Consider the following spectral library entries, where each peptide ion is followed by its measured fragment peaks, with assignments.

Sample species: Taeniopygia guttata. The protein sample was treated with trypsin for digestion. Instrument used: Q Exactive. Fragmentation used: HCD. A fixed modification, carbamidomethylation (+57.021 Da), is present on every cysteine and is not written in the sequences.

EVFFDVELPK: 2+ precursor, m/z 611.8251
  86.097|8330 L/I immonium
  101.071|530
  102.055|639 a1
  110.072|1611
  117.102|337
  120.081|10000 F immonium
  129.102|1945 y1-H2O
  130.065|555
  130.086|801 y1-NH3
  136.076|1282
  143.118|337
  147.113|1261 y1
  156.077|825
  159.091|1122
  173.128|375
  175.119|813
  183.113|1205
  185.165|401
  197.129|387
  199.180|1266
  201.123|3074 a2
  204.134|793
  211.108|674 b2-H2O
  213.160|351
  219.149|374
  223.108|503
  227.176|1001
  228.134|554
  229.118|1003 b2
  233.165|1605
  244.165|2203 y2
  261.158|461
  267.149|705
  357.251|480 y3
  410.170|345 int. FFD
  585.364|378 y5
  689.419|361
  700.388|908 y6
  847.455|704 y7
  994.533|436 y8
Estimated probability: 90%